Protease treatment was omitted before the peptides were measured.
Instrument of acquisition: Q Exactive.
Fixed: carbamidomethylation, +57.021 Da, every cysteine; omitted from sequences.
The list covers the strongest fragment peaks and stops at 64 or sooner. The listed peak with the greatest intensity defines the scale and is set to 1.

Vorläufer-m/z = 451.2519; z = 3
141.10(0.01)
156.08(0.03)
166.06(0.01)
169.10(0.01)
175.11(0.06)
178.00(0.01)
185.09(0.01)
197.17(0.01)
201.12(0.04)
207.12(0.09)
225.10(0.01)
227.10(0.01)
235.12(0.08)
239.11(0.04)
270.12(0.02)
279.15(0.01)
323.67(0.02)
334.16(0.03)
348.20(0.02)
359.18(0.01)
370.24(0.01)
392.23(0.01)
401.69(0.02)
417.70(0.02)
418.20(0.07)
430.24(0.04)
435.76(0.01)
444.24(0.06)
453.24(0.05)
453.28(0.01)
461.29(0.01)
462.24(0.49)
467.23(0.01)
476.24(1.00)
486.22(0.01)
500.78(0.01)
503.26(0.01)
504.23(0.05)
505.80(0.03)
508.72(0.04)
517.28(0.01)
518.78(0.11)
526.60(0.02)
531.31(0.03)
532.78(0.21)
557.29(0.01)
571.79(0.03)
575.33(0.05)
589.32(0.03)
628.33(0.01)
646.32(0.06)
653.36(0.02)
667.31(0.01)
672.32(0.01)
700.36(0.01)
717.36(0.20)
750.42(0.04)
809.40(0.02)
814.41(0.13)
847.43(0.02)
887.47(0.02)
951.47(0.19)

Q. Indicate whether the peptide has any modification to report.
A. Yes. Modification list: oxidation on M4.

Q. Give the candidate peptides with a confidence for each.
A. KLQM[+15.9949]EAPHIIVG
Reliability: 0.99

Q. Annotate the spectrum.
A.
internal-AP-CO 141.10
internal-AP 169.10
y2 175.11
internal-PH-CO 207.12
internal-PH 235.12
b5 2+ 323.67
internal-PHI 348.20
b6 2+ 359.18
b3 370.24
b4-CH4SO 453.28
internal-PHII 461.29
b8-H2O 2+ 467.23
b8 2+ 476.24
b4 517.28
b9 2+ 532.78
b10 2+ 589.32
b5 646.32
b6-CH4SO 653.36
b6 717.36
b7-CH4SO 750.42
b7 814.41
b8-CH4SO 887.47
b8 951.47

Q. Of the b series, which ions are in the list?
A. b3, b4, b5, b6, b7, b8, b9 and b10.

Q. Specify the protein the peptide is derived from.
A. Eukaryotic initiation factor 4A-I (Eif4a1, P60843, Mus musculus), residues 146 to 157.

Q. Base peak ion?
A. Ion: b8 2+. m/z: 476.24. Corresponds to the first 8 residues (KLQMEAPH), charge 2+.